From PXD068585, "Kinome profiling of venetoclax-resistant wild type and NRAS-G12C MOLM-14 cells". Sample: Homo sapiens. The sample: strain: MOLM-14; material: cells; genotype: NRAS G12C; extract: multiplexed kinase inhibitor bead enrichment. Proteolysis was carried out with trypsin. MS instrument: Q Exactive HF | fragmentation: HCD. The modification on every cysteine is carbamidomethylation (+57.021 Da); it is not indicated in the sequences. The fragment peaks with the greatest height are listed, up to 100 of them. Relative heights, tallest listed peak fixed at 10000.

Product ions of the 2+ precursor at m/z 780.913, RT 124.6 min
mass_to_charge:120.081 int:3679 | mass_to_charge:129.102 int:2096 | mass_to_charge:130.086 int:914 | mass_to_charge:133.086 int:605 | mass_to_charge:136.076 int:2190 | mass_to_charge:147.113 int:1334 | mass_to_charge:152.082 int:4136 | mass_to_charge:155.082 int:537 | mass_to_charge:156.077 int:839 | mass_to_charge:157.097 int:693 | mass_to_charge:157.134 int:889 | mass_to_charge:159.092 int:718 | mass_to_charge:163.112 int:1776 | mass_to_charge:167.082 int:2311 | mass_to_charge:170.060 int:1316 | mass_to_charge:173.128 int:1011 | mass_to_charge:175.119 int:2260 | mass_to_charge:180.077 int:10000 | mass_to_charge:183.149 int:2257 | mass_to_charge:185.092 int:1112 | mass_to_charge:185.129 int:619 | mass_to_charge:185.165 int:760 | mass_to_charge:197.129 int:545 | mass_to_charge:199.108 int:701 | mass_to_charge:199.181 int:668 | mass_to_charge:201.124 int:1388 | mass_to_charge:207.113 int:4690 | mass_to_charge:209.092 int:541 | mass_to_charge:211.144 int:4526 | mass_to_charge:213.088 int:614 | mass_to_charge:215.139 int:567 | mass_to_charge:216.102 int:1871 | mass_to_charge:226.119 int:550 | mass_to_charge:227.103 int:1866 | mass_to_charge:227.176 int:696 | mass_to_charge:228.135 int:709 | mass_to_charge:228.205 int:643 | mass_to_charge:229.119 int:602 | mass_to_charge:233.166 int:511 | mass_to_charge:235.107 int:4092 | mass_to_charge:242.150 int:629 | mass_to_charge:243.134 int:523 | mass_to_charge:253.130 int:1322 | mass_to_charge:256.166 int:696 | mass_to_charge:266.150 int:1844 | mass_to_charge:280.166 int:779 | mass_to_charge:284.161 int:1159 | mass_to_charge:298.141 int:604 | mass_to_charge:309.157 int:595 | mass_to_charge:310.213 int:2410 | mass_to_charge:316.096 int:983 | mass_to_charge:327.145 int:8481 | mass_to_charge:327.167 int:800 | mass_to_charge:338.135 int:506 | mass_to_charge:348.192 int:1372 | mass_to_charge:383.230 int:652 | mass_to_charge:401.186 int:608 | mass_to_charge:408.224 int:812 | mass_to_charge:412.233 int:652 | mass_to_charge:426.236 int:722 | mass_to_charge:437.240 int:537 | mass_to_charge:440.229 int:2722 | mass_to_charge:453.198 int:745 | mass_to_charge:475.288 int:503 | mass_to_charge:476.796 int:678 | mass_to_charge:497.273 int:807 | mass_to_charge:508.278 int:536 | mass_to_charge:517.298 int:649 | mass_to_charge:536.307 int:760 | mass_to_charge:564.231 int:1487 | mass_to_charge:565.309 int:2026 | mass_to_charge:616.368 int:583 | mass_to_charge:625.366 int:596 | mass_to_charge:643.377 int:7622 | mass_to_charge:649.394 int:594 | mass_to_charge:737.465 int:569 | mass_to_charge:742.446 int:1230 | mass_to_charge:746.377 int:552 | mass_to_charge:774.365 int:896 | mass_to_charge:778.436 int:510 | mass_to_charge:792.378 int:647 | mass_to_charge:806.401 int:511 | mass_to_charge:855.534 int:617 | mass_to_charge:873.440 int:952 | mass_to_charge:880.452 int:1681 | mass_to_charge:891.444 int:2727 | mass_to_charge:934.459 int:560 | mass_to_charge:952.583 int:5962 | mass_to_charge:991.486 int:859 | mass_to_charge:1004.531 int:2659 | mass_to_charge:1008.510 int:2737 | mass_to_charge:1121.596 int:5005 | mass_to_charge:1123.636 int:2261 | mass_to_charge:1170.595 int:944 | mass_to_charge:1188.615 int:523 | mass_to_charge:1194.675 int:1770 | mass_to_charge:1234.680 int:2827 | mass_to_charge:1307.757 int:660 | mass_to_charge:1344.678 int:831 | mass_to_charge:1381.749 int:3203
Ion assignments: b1+ 180.077; b2+ 327.145; y9+ 1121.596; a1+ 152.082; imm(F) 120.081; y11+ 1381.749; y10+ 1234.680; y8+ 1008.510; b3+ 440.229; y1+ 175.119; imm(Y) 136.076; y4+ 565.309; y7+ 880.452; y8-NH3+ 991.486; a3+ 412.233
Leading candidate: (ac)-HFIIQSLDNLYR
Reliability: highly likely
PTMs: acetylation on the N-terminus
Molecular formula: C72H109N19O20
Theoretical neutral mass: 1559.8096 Da
Protein's organism: Homo sapiens
Precursor neutral mass: 1559.811 Da
Residues the ladder does not order: S6-D8, N9-Y11